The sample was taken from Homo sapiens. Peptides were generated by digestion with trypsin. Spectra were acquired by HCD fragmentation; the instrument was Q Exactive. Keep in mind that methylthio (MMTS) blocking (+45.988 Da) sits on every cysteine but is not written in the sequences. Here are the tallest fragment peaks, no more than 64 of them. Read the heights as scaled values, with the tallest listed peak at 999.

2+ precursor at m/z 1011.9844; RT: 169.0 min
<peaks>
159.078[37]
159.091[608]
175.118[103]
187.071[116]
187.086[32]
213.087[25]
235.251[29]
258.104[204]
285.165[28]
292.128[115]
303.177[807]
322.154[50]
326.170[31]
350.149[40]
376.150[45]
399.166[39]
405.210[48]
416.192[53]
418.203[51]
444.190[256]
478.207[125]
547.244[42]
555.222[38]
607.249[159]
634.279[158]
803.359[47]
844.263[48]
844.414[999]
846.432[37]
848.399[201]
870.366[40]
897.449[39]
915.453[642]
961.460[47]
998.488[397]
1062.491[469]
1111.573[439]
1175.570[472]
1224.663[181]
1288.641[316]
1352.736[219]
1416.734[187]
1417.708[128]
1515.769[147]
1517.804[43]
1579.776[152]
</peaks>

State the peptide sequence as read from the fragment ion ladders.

The uncharged mass of the precursor at m/z 1011.9844 (2+) is 2021.954 Da.

y series, C-terminal end first, starting from the mass of water plus a proton (19.018):
y1 175.118: +156.100 = R
y2 303.177: +128.059 = Q
y3 418.203: +115.026 = D
y4 547.244: +129.041 = E
y5 634.279: +87.035 = S
y7 844.414: +210.135 = tentatively L/I + P, order unknown
y8 915.453: +71.039 = A
y9 1062.491: +147.038 = M(+15.99)
y10 1175.570: +113.079 = L/I
y11 1288.641: +113.071 = L/I
y13 1579.776: +291.135 = tentatively Q + Y, order unknown
Last y -> MH+ (whole peptide): 443.19 = a stretch of undetermined residues

Beginning at a proton (1.007), read the b ions from the N-terminus:
b ion 187.071: +186.064 = tentatively W, or A + D, or E + G, order unknown
b ion 258.104: +71.033 = A
b ion 444.190: +186.086 = W
b ion 607.249: +163.059 = Y
b ion 848.399: +241.150 = tentatively L/I + Q, order unknown

Between the cleavages of b 607.249 and y 1288.641, by the precursor mass: 128.08 = Q

So far the sequence reads {186.064}AWYQLLM[Oxidation]A{210.135}SEDQR, with masses in place of the unread parts. Leu and Ile weigh the same, so both are written L.

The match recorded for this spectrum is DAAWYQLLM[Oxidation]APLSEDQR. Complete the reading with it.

- DA: calculated 186.064, observed 186.064
- PL: calculated 210.137, observed 210.135
Its calculated mass is 2021.952 Da, and the precursor gives 2021.954.

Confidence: firm, 99%
Peak annotations:
175.118  y_1
303.177  y_2
418.203  y_3
547.244  y_4
634.279  y_5
844.414  y_7
915.453  y_8
1062.491  y_9
1175.570  y_10
1288.641  y_11
1579.776  y_13
187.071  b_2
258.104  b_3
444.190  b_4
607.249  b_5
848.399  b_7
285.165  y_2-18
897.449  y_8-18
998.488  y_9-64
1111.573  y_10-64
1224.663  y_11-64
1515.769  y_13-64
159.078  a_2
416.192  a_4
292.128  internal YQ
322.154  internal WY-28
350.149  internal WY
405.210  internal YQL
478.207  internal WYQ
159.091  immonium W